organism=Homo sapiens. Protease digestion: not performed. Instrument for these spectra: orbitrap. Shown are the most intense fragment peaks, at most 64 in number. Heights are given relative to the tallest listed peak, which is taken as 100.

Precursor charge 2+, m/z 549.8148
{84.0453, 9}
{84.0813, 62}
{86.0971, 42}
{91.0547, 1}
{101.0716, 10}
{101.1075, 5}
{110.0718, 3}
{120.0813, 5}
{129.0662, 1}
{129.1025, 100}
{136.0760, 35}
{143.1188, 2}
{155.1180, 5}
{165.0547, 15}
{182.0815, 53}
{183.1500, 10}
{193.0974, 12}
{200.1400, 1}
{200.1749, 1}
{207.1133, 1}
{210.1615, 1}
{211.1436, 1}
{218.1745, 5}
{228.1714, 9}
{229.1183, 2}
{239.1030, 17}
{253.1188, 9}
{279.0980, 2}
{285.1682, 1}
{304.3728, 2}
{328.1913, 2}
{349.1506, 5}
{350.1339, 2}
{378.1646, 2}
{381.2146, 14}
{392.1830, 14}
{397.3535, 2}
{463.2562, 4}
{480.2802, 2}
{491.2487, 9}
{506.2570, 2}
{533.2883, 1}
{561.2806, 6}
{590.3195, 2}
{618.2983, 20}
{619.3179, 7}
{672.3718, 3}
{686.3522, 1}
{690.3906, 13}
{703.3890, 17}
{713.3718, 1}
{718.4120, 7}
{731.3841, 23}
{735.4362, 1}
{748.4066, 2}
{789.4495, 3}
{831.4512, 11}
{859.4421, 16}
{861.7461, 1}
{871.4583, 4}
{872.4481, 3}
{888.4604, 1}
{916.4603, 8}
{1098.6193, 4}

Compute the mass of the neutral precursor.
(m/z − 1.00728) × 2 = 1097.615 Da.

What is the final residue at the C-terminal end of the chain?
Y (tyrosine).

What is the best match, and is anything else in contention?
KVYDLVKAY (very high, 99%)

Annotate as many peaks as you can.
84.0813 K-NH3 immonium, 182.0815 y1, 86.0971 L/I immonium, 136.0760 Y immonium, 381.2146 y3, 392.1830 YDL internal, 690.3906 y6-H2O, 491.2487 VYDL internal, 228.1714 b2, 253.1188 y2, 718.4120 b6, 101.1075 a1, 463.2562 y4-NH3, 1098.6193 p, 871.4583 y7, 378.1646 VYD internal, 506.2570 b4, 480.2802 y4, 211.1436 b2-NH3, 200.1749 a2, 210.1615 b2-H2O

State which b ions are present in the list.
b2, b4 and b6.